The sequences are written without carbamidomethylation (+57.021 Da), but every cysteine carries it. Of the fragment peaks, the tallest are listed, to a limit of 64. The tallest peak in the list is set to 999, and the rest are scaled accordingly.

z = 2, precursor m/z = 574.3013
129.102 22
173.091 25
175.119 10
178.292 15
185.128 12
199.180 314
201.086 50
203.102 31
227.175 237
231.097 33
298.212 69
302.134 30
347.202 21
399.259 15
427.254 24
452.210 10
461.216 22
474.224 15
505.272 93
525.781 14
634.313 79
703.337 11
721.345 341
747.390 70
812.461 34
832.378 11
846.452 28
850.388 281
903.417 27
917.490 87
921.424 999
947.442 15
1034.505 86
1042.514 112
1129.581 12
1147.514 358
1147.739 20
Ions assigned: {"y1 +R": 175.119, "y3 +AT": 347.202, "y5 +SA": 505.272, "y6 +E": 634.313, "y7 +S": 721.345, "y8 +E": 850.388, "y9 +A": 921.424, "y9++": 461.216, "y10 +L": 1034.505, "b2 +LL": 227.175, "b3 +A": 298.212, "b4 +E": 427.254, "y7-H2O": 703.337, "y8-H2O": 832.378, "y9-H2O": 903.417, "y9-H2O++": 452.210, "a2": 199.180, "a4": 399.259, "AT internal": 173.091, "LA internal": 185.128, "AE internal": 201.086}
Proposed sequence: LLAESESAATR
Reliability: confident
Alternative assignments: nothing close
PTMs: none | Molecular formula: C47H82N14O19 | Mass error: -0.0 ppm | Matched intensity: 75% | Backbone bonds with an ion: 8 of 10 | Protein: Signal-induced proliferation-associated protein 1 (Sipa1, P46062) | Protein positions: 1011-1021 | Species: Mus musculus

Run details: organism=Mus musculus. Sample conditions: material: CD4+ effector T cells; extract: Strep-Tactin affinity purification of PD-1 complexes. Enzymatic digestion was performed using trypsin. Recorded on Orbitrap Fusion Lumos. The peak lists were processed by MaxQuant, which moves fragments of known charge to their 1+ m/z.